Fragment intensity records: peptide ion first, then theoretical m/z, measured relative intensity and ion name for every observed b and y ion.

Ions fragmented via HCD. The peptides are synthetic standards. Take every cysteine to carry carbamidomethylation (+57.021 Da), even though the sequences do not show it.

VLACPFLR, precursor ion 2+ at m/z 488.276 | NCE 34
175.119,30 <y1>
213.160,27 <b2>
266.666,4 <y4 2+>
284.197,8 <b3>
288.203,4 <y2>
346.681,4 <y5 2+>
435.271,3 <y3>
532.324,47 <y4>
692.355,27 <y5>
763.392,100 <y6>
876.476,18 <y7>

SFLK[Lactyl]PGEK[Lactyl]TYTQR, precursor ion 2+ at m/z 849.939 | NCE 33
175.119,4 <y1>
235.108,18 <b2>
303.178,1 <y2>
348.192,7 <b3>
404.225,2 <y3>
548.308,2 <b4>
567.289,3 <y4>
576.288,15 <y9 2+>
668.336,4 <y5>
676.346,3 <y10 2+>
868.452,5 <y6>
997.495,1 <y7>
1054.516,8 <y8>
1151.569,100 <y9>
1351.685,6 <y10>
1464.769,2 <y11>

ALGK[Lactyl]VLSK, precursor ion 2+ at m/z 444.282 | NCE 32
147.113,25 <y1>
185.128,37 <b2>
234.145,9 <y2>
242.150,82 <b3>
323.710,1 <y5 2+>
347.229,90 <y3>
371.229,3 <b7 2+>
408.763,8 <y7 2+>
442.266,3 <b4>
446.297,17 <y4>
541.334,1 <b5>
654.419,1 <b6>
703.435,100 <y6>
741.451,1 <b7>
816.519,6 <y7>

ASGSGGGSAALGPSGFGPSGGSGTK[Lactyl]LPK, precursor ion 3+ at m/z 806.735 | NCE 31
147.113,57 <y1>
159.076,15 <b2>
216.098,3 <b3>
244.166,100 <y2>
357.250,19 <y3>
358.221,1 <y6 2+>
417.173,9 <b6>
458.759,3 <y9 2+>
474.194,5 <b7>
550.801,60 <y11 2+>
557.366,13 <y4>
561.226,17 <b8>
579.312,33 <y12 2+>
632.263,22 <b9>
652.846,10 <y13 2+>
658.413,5 <y5>
681.357,14 <y14 2+>
703.301,35 <b10>
715.435,29 <y6>
773.399,9 <y16 2+>
801.910,38 <y17 2+>
802.467,14 <y7>
816.385,30 <b11>
859.488,37 <y8>
873.406,12 <b12>
916.510,32 <y9>
1003.542,62 <y10>
1057.491,6 <b14>
1100.595,56 <y11>
1102.053,4 <y25 2+>
1114.512,13 <b15>
1157.616,58 <y12>
1261.581,8 <b16>
1304.684,1 <y13>
1318.602,4 <b17>
1361.706,6 <y14>
1448.738,2 <y15>

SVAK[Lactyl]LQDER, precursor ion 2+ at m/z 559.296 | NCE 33
175.119,27 <y1>
187.108,37 <b2>
258.145,7 <b3>
304.162,44 <y2>
419.188,11 <y3>
430.727,6 <y6 2+>
458.261,6 <b4>
466.246,5 <y7 2+>
547.247,29 <y4>
660.331,77 <y5>
860.447,31 <y6>
931.484,100 <y7>

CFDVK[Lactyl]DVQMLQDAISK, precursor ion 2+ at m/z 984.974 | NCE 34
147.113,36 <y1>
234.145,66 <y2>
347.229,33 <y3>
418.266,49 <y4>
533.293,51 <y5>
661.352,63 <y6>
774.436,53 <y7>
905.476,58 <y8>
1033.535,52 <y9>
1132.603,53 <y10>
1247.630,100 <y11>
1447.746,70 <y12>
1546.815,21 <y13>
1661.841,18 <y14>

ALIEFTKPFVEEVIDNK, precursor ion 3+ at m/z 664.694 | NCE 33
147.113,31 <y1>
185.128,62 <b2>
261.156,50 <y2>
298.213,9 <b3>
376.183,27 <y3>
402.237,23 <b7 2+>
427.255,6 <b4>
489.267,24 <y4>
588.335,15 <y5>
595.309,12 <y10 2+>
659.356,16 <y11 2+>
717.378,16 <y6>
783.414,18 <y13 2+>
846.420,21 <y7>
847.935,17 <y14 2+>
904.477,12 <y15 2+>
945.489,11 <y8>
1092.557,10 <y9>
1189.610,100 <y10>
1317.705,7 <y11>

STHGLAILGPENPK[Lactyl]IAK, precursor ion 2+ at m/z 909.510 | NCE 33
147.113,10 <y1>
218.150,17 <y2>
326.146,27 <b3>
331.234,10 <y3>
383.167,67 <b4>
496.251,50 <b5>
567.289,100 <b6>
628.403,67 <y5>
644.338,3 <b13 2+>
680.373,51 <b7>
742.446,11 <y6>
793.457,33 <b8>
815.470,7 <y15 2+>
850.478,13 <b9>
968.541,33 <y8>
1025.563,83 <y9>
1076.573,8 <b11>
1138.647,73 <y10>
1190.616,15 <b12>
1251.731,31 <y11>
1322.768,33 <y12>
1435.852,8 <y13>
1487.785,6 <b14>
1492.873,20 <y14>

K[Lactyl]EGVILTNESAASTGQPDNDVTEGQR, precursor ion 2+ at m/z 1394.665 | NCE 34
175.119,14 <y1>
330.166,25 <b2>
360.199,23 <y3>
387.187,42 <b3>
486.256,35 <b4>
489.242,10 <y4>
590.289,13 <y5>
599.340,14 <b5>
689.358,27 <y6>
804.385,9 <y7>
918.428,25 <y8>
1130.507,100 <y10>
1315.587,25 <y12>
1416.635,13 <y13>
1503.667,27 <y14>
1574.704,25 <y15>
1645.741,14 <y16>
1732.773,13 <y17>

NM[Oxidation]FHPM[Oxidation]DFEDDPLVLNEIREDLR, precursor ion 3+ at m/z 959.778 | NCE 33
175.119,13 <y1>
262.086,19 <b2>
288.203,100 <y2>
401.233,3 <y6 2+>
403.230,3 <y3>
409.154,8 <b3>
546.213,15 <b4>
706.250,2 <b11 2+>
733.920,59 <y12 2+>
791.433,10 <y13 2+>
848.947,2 <y14 2+>
913.468,4 <y15 2+>
930.500,3 <y7>
987.002,8 <y16 2+>
1044.516,5 <y17 2+>
1118.034,2 <y18 2+>
1166.560,16 <y19 2+>
1295.565,4 <b21 2+>
1411.493,4 <b11>
1466.833,8 <y12>

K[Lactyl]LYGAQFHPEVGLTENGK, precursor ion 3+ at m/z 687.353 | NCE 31
147.113,100 <y1>
204.134,14 <y2>
224.114,2 <y4 2+>
303.168,1 <b5 2+>
314.207,34 <b2>
318.177,30 <y3>
331.179,4 <y6 2+>
447.220,2 <y4>
477.271,7 <b3>
509.261,3 <b8 2+>
522.272,4 <y10 2+>
548.267,8 <y5>
590.801,1 <y11 2+>
605.329,4 <b5>
622.309,4 <b10 2+>
718.373,5 <y7>
728.365,5 <y13 2+>
763.884,5 <y14 2+>
792.394,52 <y15 2+>
817.441,17 <y8>
873.926,78 <y16 2+>
880.456,5 <b7>
930.468,8 <y17 2+>
946.484,2 <y9>
1017.515,1 <b8>
1043.537,58 <y10>
1180.596,4 <y11>
1243.611,4 <b10>
1327.664,1 <y12>

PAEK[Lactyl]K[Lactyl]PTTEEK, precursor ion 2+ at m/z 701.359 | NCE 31
147.113,51 <y1>
169.097,53 <b2>
276.155,36 <y2>
298.140,35 <b3>
398.216,3 <b6 2+>
405.198,11 <y3>
452.735,2 <y7 2+>
498.256,40 <b4>
499.264,9 <b8 2+>
506.246,15 <y4>
552.793,3 <y8 2+>
563.785,1 <b9 2+>
607.293,7 <y5>
652.833,6 <y10 2+>
698.372,47 <b5>
704.346,100 <y6>
795.425,1 <b6>
896.472,2 <b7>
904.462,35 <y7>
997.520,1 <b8>
1104.578,16 <y8>
1126.563,3 <b9>
1233.621,20 <y9>
1255.605,2 <b10>
1304.658,15 <y10>

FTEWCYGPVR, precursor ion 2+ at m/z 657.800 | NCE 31
175.119,48 <y1>
249.123,41 <b2>
274.187,4 <y2>
371.240,25 <y3>
376.181,4 <y6 2+>
378.166,16 <b3>
428.262,55 <y4>
469.221,10 <y7 2+>
533.742,2 <y8 2+>
564.245,3 <b4>
584.266,1 <y9 2+>
591.325,47 <y5>
724.276,1 <b5>
751.356,100 <y6>
887.339,1 <b6>
937.435,88 <y7>
944.361,1 <b7>
1066.477,68 <y8>
1167.525,23 <y9>